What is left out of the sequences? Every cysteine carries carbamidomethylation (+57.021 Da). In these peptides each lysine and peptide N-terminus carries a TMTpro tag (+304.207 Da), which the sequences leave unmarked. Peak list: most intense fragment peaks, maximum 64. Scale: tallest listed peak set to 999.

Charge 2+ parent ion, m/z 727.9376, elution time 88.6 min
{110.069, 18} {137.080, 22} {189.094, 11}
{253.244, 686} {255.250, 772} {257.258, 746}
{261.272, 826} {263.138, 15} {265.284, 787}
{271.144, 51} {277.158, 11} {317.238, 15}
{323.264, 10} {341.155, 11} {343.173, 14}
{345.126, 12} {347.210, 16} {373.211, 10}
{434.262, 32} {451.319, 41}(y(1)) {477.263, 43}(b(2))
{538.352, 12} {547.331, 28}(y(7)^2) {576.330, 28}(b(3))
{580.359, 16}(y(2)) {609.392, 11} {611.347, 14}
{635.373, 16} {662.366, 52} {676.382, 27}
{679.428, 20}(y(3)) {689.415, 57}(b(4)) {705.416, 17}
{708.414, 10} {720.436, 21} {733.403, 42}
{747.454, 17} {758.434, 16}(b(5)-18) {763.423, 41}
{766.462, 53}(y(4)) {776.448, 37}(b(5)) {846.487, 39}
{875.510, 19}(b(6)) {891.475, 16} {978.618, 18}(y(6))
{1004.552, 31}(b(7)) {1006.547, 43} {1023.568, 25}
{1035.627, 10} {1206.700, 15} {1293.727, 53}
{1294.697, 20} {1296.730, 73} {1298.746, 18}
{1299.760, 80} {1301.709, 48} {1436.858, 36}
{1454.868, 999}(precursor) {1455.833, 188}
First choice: GDVISVEK
Posterior probability: 90%
Bond coverage: 7 of 7 | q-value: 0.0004 | Taxon: Cricetulus griseus | Neutral mass: 1453.861 Da | Order taken from the database: none

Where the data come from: The sample was sourced from Cricetulus griseus. Enzyme used for proteolysis: trypsin. MS used: timsTOF Pro.